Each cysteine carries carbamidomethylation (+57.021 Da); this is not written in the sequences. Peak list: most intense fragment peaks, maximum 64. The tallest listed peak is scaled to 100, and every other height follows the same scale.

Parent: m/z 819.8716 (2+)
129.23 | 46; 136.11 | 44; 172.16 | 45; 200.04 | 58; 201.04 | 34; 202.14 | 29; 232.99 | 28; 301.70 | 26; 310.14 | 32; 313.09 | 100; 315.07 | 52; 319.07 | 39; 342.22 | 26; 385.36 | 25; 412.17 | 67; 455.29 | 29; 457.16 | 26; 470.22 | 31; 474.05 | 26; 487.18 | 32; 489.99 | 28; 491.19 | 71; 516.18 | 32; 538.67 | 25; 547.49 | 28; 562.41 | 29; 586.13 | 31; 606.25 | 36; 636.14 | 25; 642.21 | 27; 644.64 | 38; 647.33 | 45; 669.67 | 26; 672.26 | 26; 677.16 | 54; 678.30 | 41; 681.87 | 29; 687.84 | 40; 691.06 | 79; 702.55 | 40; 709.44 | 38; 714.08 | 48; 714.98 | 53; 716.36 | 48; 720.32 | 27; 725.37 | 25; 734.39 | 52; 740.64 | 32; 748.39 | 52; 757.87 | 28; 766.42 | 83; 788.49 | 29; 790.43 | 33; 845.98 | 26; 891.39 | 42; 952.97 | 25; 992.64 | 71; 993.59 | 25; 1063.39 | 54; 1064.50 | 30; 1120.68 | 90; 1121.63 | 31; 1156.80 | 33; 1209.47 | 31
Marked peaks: y3+ = 319.07, y5+ = 491.19, y6+ = 606.25, y7+ = 677.16, y8+ = 790.43, y9+ = 891.39, y10+ = 992.64, y11+ = 1063.39, y12+ = 1120.68, y13++ = 642.21, y14++ = 691.06, y15++ = 734.39, b2+ = 172.16, b7+ = 647.33, b8+ = 748.39, y14-H2O++ = 681.87, y15-H2O++ = 725.37, a8+ = 720.32, imm. Y = 136.11, y10+ 13C = 993.59, y11+ 13C = 1064.50, y12+ 13C = 1121.63
Best hit: GNSPYGATTIADGDGSR (confidence 99%)
PTMs: none
Molecular formula: C66H103N21O28
Calculated mass: 1637.7281 Da
Precursor error: +0.3 ppm
Intensity explained: 39%
Bond coverage: 12 of 16
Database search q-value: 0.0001
Source protein: NAD(P)H dehydrogenase (quinone) (Mext_4280, A9VY95)
Location: 157-173
Precursor neutral mass: 1637.729 Da

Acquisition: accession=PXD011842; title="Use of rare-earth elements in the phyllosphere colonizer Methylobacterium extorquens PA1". Sample origin: Methylorubrum extorquens PA1. Experimental condition: strain: PA1; material: bacterial cells; setting: in planta (Arabidopsis thaliana phyllosphere). Digestion enzyme: trypsin. How were the spectra acquired? On Orbitrap Fusion, using HCD. Fragments were measured at unit resolution, so match them within 0.5 m/z.